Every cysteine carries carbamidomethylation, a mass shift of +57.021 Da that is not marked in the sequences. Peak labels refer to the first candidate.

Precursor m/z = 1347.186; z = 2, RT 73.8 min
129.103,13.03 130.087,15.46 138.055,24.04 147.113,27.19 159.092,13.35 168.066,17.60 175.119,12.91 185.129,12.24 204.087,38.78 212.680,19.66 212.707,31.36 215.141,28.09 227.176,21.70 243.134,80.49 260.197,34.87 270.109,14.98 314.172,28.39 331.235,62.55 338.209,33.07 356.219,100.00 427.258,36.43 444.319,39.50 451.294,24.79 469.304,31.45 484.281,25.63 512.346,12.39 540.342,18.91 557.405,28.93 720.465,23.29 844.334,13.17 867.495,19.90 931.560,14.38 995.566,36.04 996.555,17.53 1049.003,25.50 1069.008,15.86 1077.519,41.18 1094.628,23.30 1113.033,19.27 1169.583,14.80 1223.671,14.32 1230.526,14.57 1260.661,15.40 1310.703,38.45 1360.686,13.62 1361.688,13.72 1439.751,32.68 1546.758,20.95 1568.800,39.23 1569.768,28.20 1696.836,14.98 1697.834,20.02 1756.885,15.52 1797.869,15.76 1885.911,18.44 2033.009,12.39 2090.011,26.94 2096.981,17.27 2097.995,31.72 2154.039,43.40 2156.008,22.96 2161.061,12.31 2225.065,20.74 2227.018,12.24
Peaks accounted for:
147.113  y1 +K
260.197  y2 +L
331.235  y3 +A
444.319  y4 +L
557.405  y5 +L
720.465  y6 +Y
867.495  y7 +M[Oxidation]
995.566  y8 +Q
1094.628  y9 +V
1223.671  y10 +E
1310.703  y11 +S
1439.751  y12 +E
1568.800  y13 +E
1696.836  y14 +Q
1797.869  y15 +T
2096.981  y18 +PDS
1049.003  y18++
2154.039  y19 +G
1077.519  y19++
2225.065  y20 +A
1113.033  y20++
1169.583  y21++ +L
243.134  b2 +EL
356.219  b3 +L
469.304  b4 +L
540.342  b5 +A
129.103  y1-H2O
130.087  y1-NH3
931.560  y8-CH4SO
2033.009  y18-CH4SO
1069.008  y19-NH3++
2161.061  y20-CH4SO
338.209  b3-H2O
451.294  b4-H2O
215.141  a2
512.346  a5
185.129  int(LA)
227.176  int(LL)
270.109  int(GPD)
1697.834  y14 iso1
2097.995  y18 iso1
Suggested sequence: ELLLAGPDSTQEESEVQM[Oxidation]YLLALK (near certain, 99%)
Formula: C118H193N27O42S; Calculated mass: 2692.3517 Da; Matched intensity: 70%; Bond coverage: 20 of 23; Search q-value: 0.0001; Species: Danio rerio

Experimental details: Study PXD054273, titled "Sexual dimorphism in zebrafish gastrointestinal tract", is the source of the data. Taxonomy: Danio rerio. Sample conditions: material: gastrointestinal tract. Digestion of the proteins employed trypsin. These are HCD spectra acquired on Q Exactive HF.